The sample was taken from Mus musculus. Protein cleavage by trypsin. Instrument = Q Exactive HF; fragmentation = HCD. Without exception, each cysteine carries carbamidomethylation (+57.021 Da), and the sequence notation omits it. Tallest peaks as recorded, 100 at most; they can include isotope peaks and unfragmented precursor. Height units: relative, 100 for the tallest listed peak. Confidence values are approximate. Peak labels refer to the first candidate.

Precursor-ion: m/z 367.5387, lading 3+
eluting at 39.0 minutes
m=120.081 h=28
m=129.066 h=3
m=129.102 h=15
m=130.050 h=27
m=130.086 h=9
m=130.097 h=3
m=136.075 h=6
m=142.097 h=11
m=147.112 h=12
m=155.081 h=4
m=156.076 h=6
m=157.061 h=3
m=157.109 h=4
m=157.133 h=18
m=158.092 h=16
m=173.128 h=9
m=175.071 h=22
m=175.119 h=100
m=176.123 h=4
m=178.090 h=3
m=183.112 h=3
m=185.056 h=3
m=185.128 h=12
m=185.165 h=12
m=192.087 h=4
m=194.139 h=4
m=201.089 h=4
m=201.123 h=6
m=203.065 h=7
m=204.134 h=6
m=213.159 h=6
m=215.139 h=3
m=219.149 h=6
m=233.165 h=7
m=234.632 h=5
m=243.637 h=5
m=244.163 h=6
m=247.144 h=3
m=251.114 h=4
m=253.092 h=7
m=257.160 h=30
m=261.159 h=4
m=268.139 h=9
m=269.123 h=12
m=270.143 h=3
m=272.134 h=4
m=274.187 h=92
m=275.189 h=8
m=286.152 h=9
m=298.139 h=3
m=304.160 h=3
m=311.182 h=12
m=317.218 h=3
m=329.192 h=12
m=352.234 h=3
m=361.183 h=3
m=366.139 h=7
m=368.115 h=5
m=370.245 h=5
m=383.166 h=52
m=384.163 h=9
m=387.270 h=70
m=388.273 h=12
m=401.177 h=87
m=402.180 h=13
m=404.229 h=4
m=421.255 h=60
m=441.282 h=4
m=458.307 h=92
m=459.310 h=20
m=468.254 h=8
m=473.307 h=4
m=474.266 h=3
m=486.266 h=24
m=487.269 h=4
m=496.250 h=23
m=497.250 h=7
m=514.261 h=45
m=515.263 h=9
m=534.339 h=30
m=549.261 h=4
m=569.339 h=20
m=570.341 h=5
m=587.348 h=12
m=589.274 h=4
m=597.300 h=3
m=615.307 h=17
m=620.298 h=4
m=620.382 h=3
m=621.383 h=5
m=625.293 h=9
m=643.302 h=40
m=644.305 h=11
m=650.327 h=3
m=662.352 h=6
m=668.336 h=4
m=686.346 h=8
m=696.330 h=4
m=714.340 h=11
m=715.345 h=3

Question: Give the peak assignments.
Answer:
175.119,y1 +R
274.187,y2 +V
387.270,y3 +L
194.139,y3^2+
458.307,y4 +A
587.348,y5 +E
286.152,b2 +ER
401.177,b3 +D
514.261,b4 +L
643.302,b5 +E
714.340,b6 +A
157.109,y1-H2O
158.092,y1-NH3
257.160,y2-NH3
370.245,y3-NH3
441.282,y4-NH3
569.339,y5-H2O
268.139,b2-H2O
269.123,b2-NH3
383.166,b3-H2O
192.087,b3-H2O^2+
496.250,b4-H2O
625.293,b5-H2O
696.330,b6-H2O
486.266,a4
615.307,a5
686.346,a6
157.133,internal AL-CO
185.128,internal AL
185.165,internal LV-CO
213.159,internal LV
272.134,internal RD
176.123,y1 M+1
275.189,y2 M+1
388.273,y3 M+1
402.180,b3 M+1
459.310,y4 M+1
487.269,a4 M+1
497.250,b4-H2O M+1
515.263,b4 M+1
570.341,y5-H2O M+1
644.305,b5 M+1
715.345,b6 M+1

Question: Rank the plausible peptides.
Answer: ERDLEALVR, very high, 99%

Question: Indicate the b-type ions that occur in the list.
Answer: b2, b3, b4, b5 and b6.

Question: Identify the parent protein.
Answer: Cilia- and flagella-associated protein 57 (Cfap57, Q9D180), residues 1042 to 1050.

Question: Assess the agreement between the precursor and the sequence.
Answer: By calculation the m/z is 367.5401, which means an error of -3.9 ppm.